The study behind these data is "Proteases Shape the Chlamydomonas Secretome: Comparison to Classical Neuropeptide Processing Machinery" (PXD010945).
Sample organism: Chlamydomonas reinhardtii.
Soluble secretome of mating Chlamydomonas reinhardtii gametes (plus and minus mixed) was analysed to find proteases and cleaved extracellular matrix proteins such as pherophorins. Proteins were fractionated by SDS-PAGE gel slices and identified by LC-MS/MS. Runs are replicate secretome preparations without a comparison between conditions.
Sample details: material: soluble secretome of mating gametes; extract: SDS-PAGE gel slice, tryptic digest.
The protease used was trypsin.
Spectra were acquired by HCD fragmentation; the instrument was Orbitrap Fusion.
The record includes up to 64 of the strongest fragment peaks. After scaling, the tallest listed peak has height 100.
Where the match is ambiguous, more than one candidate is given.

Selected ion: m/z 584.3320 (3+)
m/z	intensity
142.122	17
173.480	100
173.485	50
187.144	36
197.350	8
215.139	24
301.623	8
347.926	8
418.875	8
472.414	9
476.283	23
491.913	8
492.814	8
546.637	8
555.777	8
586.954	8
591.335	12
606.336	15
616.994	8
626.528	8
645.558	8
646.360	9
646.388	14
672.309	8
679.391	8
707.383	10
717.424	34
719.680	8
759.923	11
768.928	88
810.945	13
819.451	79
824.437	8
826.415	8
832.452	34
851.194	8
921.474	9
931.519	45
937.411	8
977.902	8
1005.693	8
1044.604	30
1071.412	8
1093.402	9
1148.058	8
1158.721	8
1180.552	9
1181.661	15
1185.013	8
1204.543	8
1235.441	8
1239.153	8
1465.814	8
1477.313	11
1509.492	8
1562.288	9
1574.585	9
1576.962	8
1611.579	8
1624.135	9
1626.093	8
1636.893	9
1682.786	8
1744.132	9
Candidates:
1. ITGGLQHLVDAGLTSLR (0.99)
Chemical formula: C76H131N23O24
Calculated mass: 1749.9737 Da
Intensity explained: 48%
Protein: Uncharacterized protein (CHLRE_08g363700v5, A0A2K3DGN7)
Protein positions: 155-171
Annotation: 768.928 y(15)++, 819.451 y(16)++, 931.519 y(9), 187.144 a(2), 717.424 y(7), 832.452 y(8), 1044.604 y(10), 215.139 b(2), 476.283 y(4), 1181.661 y(11), 646.388 y(6), 810.945 y(16)-NH3++, 591.335 y(11)++, 759.923 y(15)-H2O++, 707.383 b(7), 646.360 y(12)-H2O++, 546.637 y(16)+++, 679.391 a(7)